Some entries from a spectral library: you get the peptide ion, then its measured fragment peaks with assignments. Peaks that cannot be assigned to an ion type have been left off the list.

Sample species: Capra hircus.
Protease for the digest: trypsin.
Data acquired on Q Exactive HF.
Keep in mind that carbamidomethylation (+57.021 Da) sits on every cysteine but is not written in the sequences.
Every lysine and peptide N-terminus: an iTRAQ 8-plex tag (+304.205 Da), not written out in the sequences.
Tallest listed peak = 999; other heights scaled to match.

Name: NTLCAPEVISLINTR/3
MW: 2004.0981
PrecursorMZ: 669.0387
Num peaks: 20
133.0431 339 Imm-C(cam)
175.1194 328 y1
199.1087 365 int PE-CO
227.1033 846 int PE
326.1728 376 int PEV
390.2126 203 y3
419.2512 656 b1
502.2906 226 b2-H2O
503.2930 379 y4
520.3019 830 b2
616.3779 366 y5
633.3818 464 b3
703.4092 999 y6
793.4122 443 b4
816.4902 793 y7
864.4576 643 b5
915.5634 393 y8
1044.6117 197 y9
1090.5470 207 b7
1141.6517 276 y10
Est. probability: 99%

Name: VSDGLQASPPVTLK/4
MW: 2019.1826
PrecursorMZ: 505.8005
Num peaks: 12
101.0708 223 Imm-Q
305.2082 269 cleaved tag
404.2756 317 b1
451.3132 999 y1
479.8130 174 y6^2
564.3992 239 y2
606.3346 90 b3
663.3560 392 b4
665.4483 164 y3
776.4428 164 b5
861.5712 63 y5
1062.5657 55 b8
Est. probability: 99%

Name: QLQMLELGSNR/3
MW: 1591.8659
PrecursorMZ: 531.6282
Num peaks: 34
101.0710 312 Imm-Q
102.0548 80 Imm-E
104.0529 334 Imm-M
112.0871 67 Imm-R-NH3
158.0926 79 y1-NH3
175.1190 230 y1
215.1391 90 int LE-CO
217.1371 210 int ML-CO
225.1243 63 int LE-H2O
242.1499 91 int LQ
243.1332 78 int LE
245.1328 48 int ML
272.1360 102 y2-NH3
289.1623 53 y2
305.2093 138 cleaved tag
374.1734 33 int MLE
376.1957 57 y3
405.2728 101 a1
416.1903 78 y4-NH3
433.2127 251 y4
433.2685 999 b1
518.3583 102 a2
529.2760 45 y5-NH3
546.3005 270 y5
546.3524 247 b2
646.4152 68 a3
657.3285 88 y6-H2O
674.4109 567 b3
675.3369 345 y6
777.4529 39 a4
788.4279 234 y7
805.4498 170 b4
919.4642 149 y8
1047.5443 46 y9
Est. probability: 99%

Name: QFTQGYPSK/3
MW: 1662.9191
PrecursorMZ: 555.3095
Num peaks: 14
101.0710 136 Imm-Q
136.0757 999 Imm-Y
305.2088 279 cleaved tag
318.2030 150 y3^2
433.2667 484 b1
451.3125 229 y1
538.3489 252 y2
552.3464 79 a2
580.3400 170 b2
635.3993 336 y3
663.3751 125 b3-H2O
681.3864 102 b3
809.4457 100 b4
866.4619 187 b5
Est. probability: 99%

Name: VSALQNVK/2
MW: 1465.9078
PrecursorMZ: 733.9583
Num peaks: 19
101.0711 139 Imm-Q
376.2828 174 a1
404.2776 999 b1
451.3148 653 y1
473.2986 204 b2-H2O
491.3088 407 b2
544.3358 171 b3-H2O
550.3797 129 y2
562.3481 490 b3
664.4202 206 y3
675.4276 338 b4
775.4631 100 y4-NH3
792.4819 85 y4
803.4783 340 b5
905.5715 85 y5
917.5386 374 b6
976.6099 77 y6
1016.5846 112 b7
1063.6296 159 y7
Est. probability: 99%